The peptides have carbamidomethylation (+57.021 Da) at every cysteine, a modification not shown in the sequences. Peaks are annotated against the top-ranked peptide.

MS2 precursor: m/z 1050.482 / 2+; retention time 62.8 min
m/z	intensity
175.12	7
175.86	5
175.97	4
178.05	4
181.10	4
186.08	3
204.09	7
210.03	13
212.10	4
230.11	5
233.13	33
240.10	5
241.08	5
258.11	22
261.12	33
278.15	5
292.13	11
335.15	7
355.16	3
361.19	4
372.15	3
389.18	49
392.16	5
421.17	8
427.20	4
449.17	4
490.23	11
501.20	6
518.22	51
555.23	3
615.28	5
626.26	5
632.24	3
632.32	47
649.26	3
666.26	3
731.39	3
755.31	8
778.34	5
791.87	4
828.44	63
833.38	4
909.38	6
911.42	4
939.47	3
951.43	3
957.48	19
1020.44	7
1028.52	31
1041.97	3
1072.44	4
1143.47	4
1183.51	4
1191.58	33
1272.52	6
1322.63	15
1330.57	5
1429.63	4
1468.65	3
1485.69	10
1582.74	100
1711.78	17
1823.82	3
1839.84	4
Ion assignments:
- 1582.74: y13+
- 828.44: y7+
- 518.22: b4+
- 389.18: b3+
- 632.32: y5+
- 1191.58: y10+
- 261.12: b2+
- 233.13: a2+
- 1028.52: y9+
- 258.11: internal-QE
- 957.48: y8+
- 1711.78: y14+
- 1322.63: y11+
- 292.13: internal-YQ
- 490.23: a4+
- 1485.69: y12+
- 755.31: internal-PYMYAE
- 421.17: internal-YQE
- 335.15: y2+
- 175.12: y1+
- 1272.52: b10+
- 501.20: b4-NH3+
- 909.38: b7+
- 615.28: b5+
- 230.11: internal-QE-CO
- 392.16: internal-PYM
- 626.26: internal-PYMYA
- 240.10: internal-QE-H2O
- 778.34: b6+
- 911.42: y15-H2O++
- 1839.84: y15+
- 361.19: a3+
- 1072.44: b8+
- 791.87: y13++
- 1143.47: b9+
- 1041.97: prec-NH3++
- 1468.65: b12+
- 555.23: internal-PYMY
- 372.15: b3-NH3+
- 355.16: internal-QEP
- 939.47: y8-H2O+
- 731.39: y6+
Rank 1: PYQEPYMYAEPVPSICR (0.99)
Modifications: only the fixed ones
Protein's organism: Porites lobata
Residues whose order the peaks leave open: P1-Y2, P13-I15

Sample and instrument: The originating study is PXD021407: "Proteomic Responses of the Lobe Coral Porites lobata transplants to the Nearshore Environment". The origin of the sample is Porites lobata. The digest was prepared with trypsin. Fragmentation: HCD; instrument: Q Exactive.